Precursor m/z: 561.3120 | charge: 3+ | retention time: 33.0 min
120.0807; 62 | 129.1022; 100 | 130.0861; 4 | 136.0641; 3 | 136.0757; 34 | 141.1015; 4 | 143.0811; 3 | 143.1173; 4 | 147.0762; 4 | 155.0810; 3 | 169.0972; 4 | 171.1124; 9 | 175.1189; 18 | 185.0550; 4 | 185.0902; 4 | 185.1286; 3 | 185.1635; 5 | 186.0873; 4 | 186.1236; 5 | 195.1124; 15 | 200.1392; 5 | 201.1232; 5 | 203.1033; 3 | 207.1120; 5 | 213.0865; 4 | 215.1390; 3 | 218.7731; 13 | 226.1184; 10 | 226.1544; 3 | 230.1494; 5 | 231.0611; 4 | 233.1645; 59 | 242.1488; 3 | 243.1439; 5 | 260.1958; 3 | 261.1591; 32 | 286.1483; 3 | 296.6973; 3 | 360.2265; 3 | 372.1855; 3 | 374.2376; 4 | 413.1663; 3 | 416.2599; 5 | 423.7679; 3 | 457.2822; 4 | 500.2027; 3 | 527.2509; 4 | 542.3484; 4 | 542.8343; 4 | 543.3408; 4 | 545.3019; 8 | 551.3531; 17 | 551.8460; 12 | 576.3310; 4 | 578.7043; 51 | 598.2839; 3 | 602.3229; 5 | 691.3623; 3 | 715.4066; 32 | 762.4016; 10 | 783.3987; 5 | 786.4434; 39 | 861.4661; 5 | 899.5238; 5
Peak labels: 175.12 -> y1 +R, 416.26 -> y3 +IQ, 545.30 -> y4 +E, 715.41 -> y6 +GL, 786.44 -> y7 +A, 899.52 -> y8 +I, 542.83 -> y10^2 +GK, 527.25 -> b5, 598.28 -> b6 +A, 783.40 -> b8 +GK, 286.15 -> y2-NH3, 155.08 -> a2, 543.34 -> y10^2+i
Interpretation: [Gln->pyro-Glu]-QATKDAGKIAGLEIQR (prob. 99%)
Mods: cyclisation to pyroglutamate on the N-terminus
Chemical formula: C72H124N22O24
Calculated monoisotopic mass: 1680.9159 Da
Share of listed intensity explained: 19%
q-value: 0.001
Measured neutral mass: 1680.914 Da

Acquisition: Protease: trypsin. The instrument in this experiment was Q Exactive; ions were fragmented by HCD.